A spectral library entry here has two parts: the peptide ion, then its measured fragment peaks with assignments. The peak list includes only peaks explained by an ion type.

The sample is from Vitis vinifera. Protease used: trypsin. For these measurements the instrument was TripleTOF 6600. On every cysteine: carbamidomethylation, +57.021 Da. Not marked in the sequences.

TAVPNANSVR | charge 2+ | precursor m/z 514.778
m/z: 757.399 | I: 100 (y7);
m/z: 173.091 | I: 55 (b2);
m/z: 379.201 | I: 41 (y7++);
m/z: 145.097 | I: 15 (a2);
m/z: 660.336 | I: 14 (y6);
m/z: 272.160 | I: 12 (b3);
m/z: 379.696 | I: 11 (y7++ iso1);
m/z: 428.733 | I: 7 (y8++);
m/z: 546.292 | I: 6 (y5);
m/z: 856.475 | I: 6 (y8);
m/z: 370.680 | I: 5 (y7-NH3++);
m/z: 212.098 | I: 4 (internal PN);
m/z: 175.117 | I: 4 (y1);
m/z: 475.251 | I: 3 (y4);
m/z: 740.354 | I: 3 (y7-NH3);
m/z: 283.138 | I: 2 (internal PNA);
m/z: 643.313 | I: 2 (y6-NH3);
m/z: 197.131 | I: 1 (internal VP);
m/z: 257.160 | I: 1 (y2-NH3);
m/z: 311.171 | I: 1 (internal VPN);
m/z: 361.217 | I: 1 (y3);
m/z: 458.227 | I: 1 (y4-NH3);
m/z: 476.260 | I: 1 (y4 iso1)
ID confidence: 0.99

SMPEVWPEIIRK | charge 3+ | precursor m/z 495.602
m/z: 755.484 | I: 100 (y6);
m/z: 422.915 | I: 96 (y10+++);
m/z: 633.883 | I: 74 (y10++);
m/z: 191.086 | I: 67 (a2);
m/z: 941.572 | I: 43 (y7);
m/z: 219.083 | I: 33 (b2);
m/z: 378.245 | I: 33 (y6++);
m/z: 529.380 | I: 33 (y4);
m/z: 512.250 | I: 23 (internal PEVW);
m/z: 1040.615 | I: 23 (y8);
m/z: 129.105 | I: 12 (y1-H2O);
m/z: 416.298 | I: 12 (y3);
m/z: 585.329 | I: 12 (y9++);
m/z: 658.426 | I: 12 (y5)
ID confidence: 0.99

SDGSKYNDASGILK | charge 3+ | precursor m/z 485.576
m/z: 626.830 | I: 100 (y12++);
m/z: 203.067 | I: 44 (b2);
m/z: 175.073 | I: 44 (a2);
m/z: 129.102 | I: 42 (y1-H2O);
m/z: 517.340 | I: 37 (y5);
m/z: 684.344 | I: 34 (y13++);
m/z: 588.374 | I: 22 (y6);
m/z: 980.508 | I: 22 (y9);
m/z: 260.200 | I: 17 (y2);
m/z: 136.077 | I: 13 (imm. Y);
m/z: 479.574 | I: 13 (prec-H2O+++);
m/z: 147.115 | I: 10 (y1);
m/z: 258.145 | I: 9 (internal SGI);
m/z: 817.434 | I: 9 (y8);
m/z: 618.324 | I: 9 (y12-NH3++);
m/z: 430.297 | I: 7 (y4);
m/z: 598.322 | I: 7 (y11++);
m/z: 617.831 | I: 7 (y12-H2O++);
m/z: 703.404 | I: 7 (y7);
m/z: 867.375 | I: 7 (b8)
ID confidence: 0.99

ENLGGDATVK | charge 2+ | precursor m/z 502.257
m/z: 647.339 | I: 100 (y7);
m/z: 590.314 | I: 47 (y6);
m/z: 244.091 | I: 46 (b2);
m/z: 760.423 | I: 40 (y8);
m/z: 226.083 | I: 35 (b2-H2O);
m/z: 129.105 | I: 15 (y1-H2O);
m/z: 418.274 | I: 12 (y4);
m/z: 339.158 | I: 12 (b3-H2O);
m/z: 396.201 | I: 12 (b4-H2O);
m/z: 102.054 | I: 8 (a1);
m/z: 130.086 | I: 8 (y1-NH3);
m/z: 147.118 | I: 8 (y1);
m/z: 246.182 | I: 8 (y2);
m/z: 347.233 | I: 8 (y3);
m/z: 357.176 | I: 8 (b3);
m/z: 493.748 | I: 8 (prec-NH3++);
m/z: 533.282 | I: 8 (y5)
ID confidence: 0.99